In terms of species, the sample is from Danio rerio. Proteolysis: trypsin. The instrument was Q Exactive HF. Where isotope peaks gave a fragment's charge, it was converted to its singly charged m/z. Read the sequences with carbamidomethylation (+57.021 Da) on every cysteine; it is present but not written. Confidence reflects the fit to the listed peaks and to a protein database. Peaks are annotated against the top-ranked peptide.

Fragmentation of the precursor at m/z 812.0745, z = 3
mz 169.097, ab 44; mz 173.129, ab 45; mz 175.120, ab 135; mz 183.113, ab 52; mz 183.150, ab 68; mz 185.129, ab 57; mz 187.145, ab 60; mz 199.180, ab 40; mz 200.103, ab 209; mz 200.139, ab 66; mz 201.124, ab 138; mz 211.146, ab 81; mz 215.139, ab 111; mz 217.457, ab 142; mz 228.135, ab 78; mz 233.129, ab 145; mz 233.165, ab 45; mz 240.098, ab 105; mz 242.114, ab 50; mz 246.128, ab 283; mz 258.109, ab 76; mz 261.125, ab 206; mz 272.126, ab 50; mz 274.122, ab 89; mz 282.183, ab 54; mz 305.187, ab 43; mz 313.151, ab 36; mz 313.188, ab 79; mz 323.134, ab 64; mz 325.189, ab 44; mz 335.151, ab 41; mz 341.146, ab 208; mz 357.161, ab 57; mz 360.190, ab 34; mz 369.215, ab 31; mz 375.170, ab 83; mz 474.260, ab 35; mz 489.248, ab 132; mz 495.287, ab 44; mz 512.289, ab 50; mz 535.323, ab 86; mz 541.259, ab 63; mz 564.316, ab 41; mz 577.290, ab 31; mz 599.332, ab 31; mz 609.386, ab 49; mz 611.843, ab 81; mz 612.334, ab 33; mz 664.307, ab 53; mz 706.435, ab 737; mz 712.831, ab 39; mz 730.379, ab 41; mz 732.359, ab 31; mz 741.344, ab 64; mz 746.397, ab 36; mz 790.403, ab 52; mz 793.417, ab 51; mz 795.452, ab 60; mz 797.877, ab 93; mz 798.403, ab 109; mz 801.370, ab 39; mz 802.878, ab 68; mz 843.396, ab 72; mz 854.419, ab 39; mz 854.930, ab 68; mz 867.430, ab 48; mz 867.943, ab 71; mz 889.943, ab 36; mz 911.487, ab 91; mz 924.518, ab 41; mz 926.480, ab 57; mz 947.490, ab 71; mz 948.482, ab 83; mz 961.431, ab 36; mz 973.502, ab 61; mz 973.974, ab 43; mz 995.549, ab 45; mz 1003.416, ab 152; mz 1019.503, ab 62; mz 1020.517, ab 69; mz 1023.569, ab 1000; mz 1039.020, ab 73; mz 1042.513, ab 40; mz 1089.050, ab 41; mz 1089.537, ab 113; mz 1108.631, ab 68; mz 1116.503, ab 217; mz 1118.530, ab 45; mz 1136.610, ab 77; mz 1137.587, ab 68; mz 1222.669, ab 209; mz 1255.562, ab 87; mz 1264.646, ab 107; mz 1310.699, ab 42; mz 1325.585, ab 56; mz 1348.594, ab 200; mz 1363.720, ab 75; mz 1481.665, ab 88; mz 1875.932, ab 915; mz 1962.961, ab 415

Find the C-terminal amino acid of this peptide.
R (arginine).

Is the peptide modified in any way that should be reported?
No.

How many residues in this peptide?
The peptide is 22 residues long.

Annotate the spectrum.
175.120  y(1) +R
335.151  y(2) +C
664.307  y(5) +SIE
801.370  y(6) +H
712.831  y(12)^2+
1481.665  y(13) +G
741.344  y(13)^2+
797.877  y(14)^2+ +I
854.419  y(15)^2+ +I
889.943  y(16)^2+ +A
1875.932  y(17) +P
1962.961  y(18) +S
1089.050  y(20)^2+ +TL
258.109  b(2) +EQ
240.098  b(2)-18
341.146  b(3)-18
541.259  b(5)-18
228.135  int. IGG
282.183  int. PAI
369.215  int. LSPA

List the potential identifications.
#1 EQTLSPAIIGGLHNMAHSIECR, probability 0.90

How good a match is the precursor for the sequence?
The m/z calculates to 812.0704, so the error is +5.1 ppm.

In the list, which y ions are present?
y1, y2, y5, y6, y12, y13, y14, y15, y16, y17, y18 and y20.

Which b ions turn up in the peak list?
b2.